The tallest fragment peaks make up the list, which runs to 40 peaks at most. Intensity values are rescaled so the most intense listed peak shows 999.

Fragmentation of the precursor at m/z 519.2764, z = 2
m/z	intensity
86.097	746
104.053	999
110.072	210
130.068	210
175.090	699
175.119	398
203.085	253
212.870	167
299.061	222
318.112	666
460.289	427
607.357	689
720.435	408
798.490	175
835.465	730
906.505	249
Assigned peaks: y1 +R at 175.119, y4 +TAI at 460.289, y5 +F at 607.357, y6 +L at 720.435, y7 +D at 835.465, y8 +A at 906.505, b2 +MA at 203.085, b3 +D at 318.112, a2 at 175.090, imm. L/I at 86.097, imm. M at 104.053
Best hit: MADLFTAIR
Assignment confidence: confident, 99%
Mods: none
Molecular formula: C46H76N12O13S
Error: +0.7 ppm
Explained intensity: 86%
Cleavages seen: 6 of 8
Protein match: Tryptophan synthase alpha chain (trpA, A0AAJ5VEB7)
Residues: 78-86
Order not fixed by the main ion series: T6-I8

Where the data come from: The sample was obtained from Microbacterium sp. Experimental condition: strain: Viu2A. The proteins were cleaved with trypsin. Analysis was carried out on Q Exactive HF.